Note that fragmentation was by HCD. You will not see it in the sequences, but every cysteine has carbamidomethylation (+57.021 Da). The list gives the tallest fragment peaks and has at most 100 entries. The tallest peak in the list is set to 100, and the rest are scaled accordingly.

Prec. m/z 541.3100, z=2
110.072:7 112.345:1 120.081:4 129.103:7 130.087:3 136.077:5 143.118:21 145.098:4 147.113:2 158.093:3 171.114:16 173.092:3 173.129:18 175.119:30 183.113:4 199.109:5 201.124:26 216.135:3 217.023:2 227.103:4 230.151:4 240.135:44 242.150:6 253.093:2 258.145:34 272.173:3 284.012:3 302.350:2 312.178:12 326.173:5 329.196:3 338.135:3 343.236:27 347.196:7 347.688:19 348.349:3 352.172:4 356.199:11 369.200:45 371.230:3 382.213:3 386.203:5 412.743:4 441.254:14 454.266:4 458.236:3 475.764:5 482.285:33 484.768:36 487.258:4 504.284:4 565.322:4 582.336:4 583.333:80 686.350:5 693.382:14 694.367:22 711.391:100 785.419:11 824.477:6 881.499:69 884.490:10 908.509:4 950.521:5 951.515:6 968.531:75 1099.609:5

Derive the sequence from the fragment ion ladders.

The neutral mass is 1080.605 Da for the 2+ precursor at m/z 541.3100.

y series, C-terminal residue first, counted from water plus a proton (19.018):
y1 175.119: +156.101 = R
y2 312.178: +137.059 = H
y3 369.200: +57.022 = G
y4 482.285: +113.085 = L/I
y5 583.333: +101.048 = T
y6 711.391: +128.058 = Q
y7 824.477: +113.086 = L/I
y8 881.499: +57.022 = G
y9 968.531: +87.032 = S
Remaining mass between the last y ion and MH+: 113.08 = L/I

The b series goes from the N-terminus, and its starting value is a proton (1.007):
b2 201.124: +200.117 = tentatively L/I + S, or T + V, order unknown
b3 258.145: +57.021 = G
b4 371.230: +113.085 = L/I

The match is ISGIQTIGHR (calculated mass 1080.604 Da). Note that the steps do not separate L from I.

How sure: 99%
Peak labels:
mz,ion
711.391,y6
583.333,y5
968.531,y9
881.499,y8
369.200,y3
240.135,b3-H2O
484.768,y9++
258.145,b3
482.285,y4
175.119,y1
343.236,a4
201.124,b2
694.367,y6-NH3
143.118,internal GI-CO
347.688,y6-NH3++
173.129,a2
171.114,internal GI
693.382,y6-H2O
441.254,y8++
312.178,y2
356.199,y6++
110.072,imm(H)
347.196,y6-H2O++
242.150,internal IQ
824.477,y7
950.521,y9-H2O
386.203,internal SGIQ
475.764,y9-H2O++
183.113,b2-H2O
230.151,a3
412.743,y7++
352.172,y3-NH3
565.322,y5-H2O
158.093,y1-NH3
371.230,b4